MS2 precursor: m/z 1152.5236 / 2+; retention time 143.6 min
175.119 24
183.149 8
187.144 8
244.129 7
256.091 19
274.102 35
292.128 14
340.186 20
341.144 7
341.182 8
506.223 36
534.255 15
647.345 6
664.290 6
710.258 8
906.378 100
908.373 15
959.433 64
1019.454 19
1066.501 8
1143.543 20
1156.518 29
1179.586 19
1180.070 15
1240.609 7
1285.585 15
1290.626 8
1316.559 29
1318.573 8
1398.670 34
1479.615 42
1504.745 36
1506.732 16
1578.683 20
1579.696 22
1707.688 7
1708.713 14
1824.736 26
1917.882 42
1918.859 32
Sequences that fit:
* GDTLPIEVYC(+57.02)HLPVMC(+57.02)EDR, confident
Calculated monoisotopic mass: 2303.0385 Da | Bonds covered: 11 of 18 | From protein: H/ACA ribonucleoprotein complex subunit 2 (NHP2, Q9NX24) | Organism: Homo sapiens
Interpreted peaks: y1 at 175.12, b3-18 at 256.09, b3 at 274.10, int PIE at 340.19, y5 at 710.26, y7 at 906.38, y15^2 at 959.43, y8 at 1019.45, y17^2 at 1066.50, y9 at 1156.52, b11 at 1285.59, y10 at 1316.56, b12 at 1398.67, y11 at 1479.62, y12 at 1578.68, y12 iso1 at 1579.70

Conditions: The sample was obtained from Homo sapiens. Conditions of this sample: strain: K562; treatment: none (nuclear proteome); extract: nuclear extract, FASP digest; method: label-free, SAX fractionation; fraction: SAX pH 3. How were the ions fragmented? By HCD.